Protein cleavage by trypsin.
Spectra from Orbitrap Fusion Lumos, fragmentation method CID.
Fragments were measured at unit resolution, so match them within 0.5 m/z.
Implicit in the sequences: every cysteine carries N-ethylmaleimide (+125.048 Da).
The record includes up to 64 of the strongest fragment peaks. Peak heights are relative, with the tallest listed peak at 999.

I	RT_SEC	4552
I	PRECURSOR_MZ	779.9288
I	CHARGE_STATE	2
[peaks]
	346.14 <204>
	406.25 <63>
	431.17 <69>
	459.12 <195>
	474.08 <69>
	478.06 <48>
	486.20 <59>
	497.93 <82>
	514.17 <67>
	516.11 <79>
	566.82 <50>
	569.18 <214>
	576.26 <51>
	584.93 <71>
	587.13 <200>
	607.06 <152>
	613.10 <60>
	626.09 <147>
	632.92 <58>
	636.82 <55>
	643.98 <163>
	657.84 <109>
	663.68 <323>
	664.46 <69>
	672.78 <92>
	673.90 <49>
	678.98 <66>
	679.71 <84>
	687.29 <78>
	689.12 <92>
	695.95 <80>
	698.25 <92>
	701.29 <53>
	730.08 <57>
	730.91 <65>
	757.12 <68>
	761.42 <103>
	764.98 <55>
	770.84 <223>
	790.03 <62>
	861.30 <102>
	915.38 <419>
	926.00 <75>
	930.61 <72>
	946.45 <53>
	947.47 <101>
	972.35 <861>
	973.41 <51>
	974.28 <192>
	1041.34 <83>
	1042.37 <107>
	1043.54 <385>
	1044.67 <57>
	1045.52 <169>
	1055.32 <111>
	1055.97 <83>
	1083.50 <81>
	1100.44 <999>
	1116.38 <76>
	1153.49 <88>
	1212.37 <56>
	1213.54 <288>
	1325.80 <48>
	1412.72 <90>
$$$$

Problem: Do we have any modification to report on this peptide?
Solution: No, nothing to report.

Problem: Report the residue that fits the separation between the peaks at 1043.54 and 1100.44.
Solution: A gap of 56.90 fits glycine (G), residue mass 57.02.

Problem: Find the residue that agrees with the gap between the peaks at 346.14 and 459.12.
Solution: A gap of 112.98 fits leucine or isoleucine (L/I), residue mass 113.08.

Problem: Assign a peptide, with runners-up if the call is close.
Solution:
1. TMLIGAGPEIAVASTK (0.99)

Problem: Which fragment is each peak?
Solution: 1100.44 [y12]; 972.35 [y10]; 915.38 [y9]; 1043.54 [y11]; 663.68 [y14++]; 1213.54 [y13]; 770.84 [parent-H2O++]; 569.18 [b6-H2O]; 346.14 [b3]; 587.13 [b6]; 459.12 [b4]; 643.98 [b7]; 607.06 [y13++]; 626.09 [b7-H2O]; 689.12 [y7]; 1412.72 [b15]; 1153.49 [b12]; 1083.50 [y12-NH3]; 516.11 [b5]; 431.17 [a4]; 406.25 [y4]; 1044.67 [y11 isotope]; 576.26 [y6]; 973.41 [y10 isotope]

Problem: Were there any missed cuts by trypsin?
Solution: None present.

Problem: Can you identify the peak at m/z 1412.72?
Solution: That's b15 at m/z 1412.72, in other words the first 15 residues (TMLIGAGPEIAVAST), charge 1+.

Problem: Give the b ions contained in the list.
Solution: b3, b4, b5, b6, b7, b12 and b15.

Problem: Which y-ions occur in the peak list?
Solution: y4, y6, y7, y9, y10, y11, y12, y13 and y14.